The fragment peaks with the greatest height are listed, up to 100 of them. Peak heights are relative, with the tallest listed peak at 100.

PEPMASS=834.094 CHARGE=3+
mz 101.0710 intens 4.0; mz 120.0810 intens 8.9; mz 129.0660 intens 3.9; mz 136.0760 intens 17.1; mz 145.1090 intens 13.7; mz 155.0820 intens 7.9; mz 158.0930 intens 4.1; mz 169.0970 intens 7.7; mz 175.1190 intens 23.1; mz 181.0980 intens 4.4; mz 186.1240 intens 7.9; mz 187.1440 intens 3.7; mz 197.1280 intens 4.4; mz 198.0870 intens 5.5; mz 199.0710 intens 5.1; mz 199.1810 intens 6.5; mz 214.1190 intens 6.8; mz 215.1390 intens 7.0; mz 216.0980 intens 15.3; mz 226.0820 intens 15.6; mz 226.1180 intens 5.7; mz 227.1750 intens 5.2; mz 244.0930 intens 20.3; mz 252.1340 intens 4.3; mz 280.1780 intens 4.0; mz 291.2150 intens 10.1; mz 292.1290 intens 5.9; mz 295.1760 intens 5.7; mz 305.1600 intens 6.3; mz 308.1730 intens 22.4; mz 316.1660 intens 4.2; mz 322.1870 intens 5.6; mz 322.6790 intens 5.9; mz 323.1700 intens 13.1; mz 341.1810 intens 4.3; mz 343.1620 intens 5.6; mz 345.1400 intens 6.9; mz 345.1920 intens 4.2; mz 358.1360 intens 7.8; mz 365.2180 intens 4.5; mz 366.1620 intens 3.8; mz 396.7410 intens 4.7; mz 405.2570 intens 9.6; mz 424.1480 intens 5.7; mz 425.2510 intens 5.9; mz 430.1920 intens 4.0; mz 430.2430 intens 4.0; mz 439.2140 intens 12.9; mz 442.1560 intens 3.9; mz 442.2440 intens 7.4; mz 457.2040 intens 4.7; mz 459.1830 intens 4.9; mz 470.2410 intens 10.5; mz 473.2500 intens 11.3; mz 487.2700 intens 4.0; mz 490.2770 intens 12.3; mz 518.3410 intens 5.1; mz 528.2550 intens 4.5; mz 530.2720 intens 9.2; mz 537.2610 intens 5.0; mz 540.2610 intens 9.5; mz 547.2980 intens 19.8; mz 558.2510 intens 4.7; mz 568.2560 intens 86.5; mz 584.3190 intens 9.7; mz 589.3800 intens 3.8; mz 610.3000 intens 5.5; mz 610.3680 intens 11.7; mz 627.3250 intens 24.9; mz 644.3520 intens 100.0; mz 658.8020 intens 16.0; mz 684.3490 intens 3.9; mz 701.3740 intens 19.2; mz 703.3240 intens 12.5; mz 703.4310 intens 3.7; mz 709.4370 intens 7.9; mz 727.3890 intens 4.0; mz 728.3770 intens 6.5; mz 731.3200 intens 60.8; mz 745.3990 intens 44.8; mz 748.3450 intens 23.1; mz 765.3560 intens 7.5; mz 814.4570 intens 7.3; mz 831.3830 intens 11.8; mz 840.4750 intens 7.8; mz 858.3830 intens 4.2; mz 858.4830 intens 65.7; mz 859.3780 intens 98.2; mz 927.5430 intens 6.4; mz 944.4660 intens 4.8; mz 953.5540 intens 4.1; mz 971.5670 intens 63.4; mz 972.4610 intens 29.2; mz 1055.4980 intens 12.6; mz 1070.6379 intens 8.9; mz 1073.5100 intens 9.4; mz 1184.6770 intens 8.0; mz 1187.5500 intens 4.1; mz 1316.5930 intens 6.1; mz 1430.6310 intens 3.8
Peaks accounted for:
mz,ion
101.0710,imm. Q
120.0810,imm. F
136.0760,imm. Y
145.1090,tag ion
155.0820,int. PG
158.0930,y1-NH3
169.0970,int. PA
175.1190,y1
186.1240,int. NV-CO
187.1440,int. LT-CO
197.1280,int. LT-H2O
198.0870,int. TN-H2O
199.1810,int. IL-CO
214.1190,int. NV
215.1390,int. LT
216.0980,int. TN
226.0820,int. NE-H2O
226.1180,int. GPA
227.1750,int. IL
244.0930,int. NE
252.1340,int. PGP
280.1780,a1
292.1290,int. YQ
305.1600,y2-NH3
308.1730,b1
316.1660,int. PAF
322.1870,y2
322.6790,y6 2+
323.1700,int. PGPA
343.1620,int. ENV
345.1400,int. TNE
358.1360,int. NEN
439.2140,b2
457.2040,int. NENV
459.1830,int. TNEN
470.2410,int. PGPAF
473.2500,y4-NH3
490.2770,y4
530.2720,y5-NH3
540.2610,a3
547.2980,y5
568.2560,b3
627.3250,y6-NH3
644.3520,y6
703.3240,a4
727.3890,y7-H2O
728.3770,y7-NH3
731.3200,b4
745.3990,y7
831.3830,a5
840.4750,y8-H2O
858.4830,y8
859.3780,b5
944.4660,a6
953.5540,y9-H2O
971.5670,y9
972.4610,b6
1055.4980,b7-H2O
1070.6379,y10
1073.5100,b7
1184.6770,y11
1187.5500,b8
1316.5930,b9
1430.6310,b10
Assignment: [+144.1021]-YMEYQLTNENVILTPGPAFR
Certainty: secure, 99%
Modifications: an iTRAQ 4-plex tag on the N-terminus; Elemental formula: C111[13C]3H174N27[15N]O33S; Calculated monoisotopic mass: 2499.2590 Da; Explained intensity: 81%; Bonds covered: 18 of 19; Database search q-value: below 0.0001; Protein's organism: Mus musculus; Residues whose order the peaks leave open: P17-A18

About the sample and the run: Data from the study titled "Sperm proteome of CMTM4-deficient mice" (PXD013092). The sample is from Mus musculus. Experimental condition: material: sperm; itraq mix: Cmtm4 knockout and wild type. The digest was prepared with trypsin. Tandem mass spectra were obtained on Q Exactive.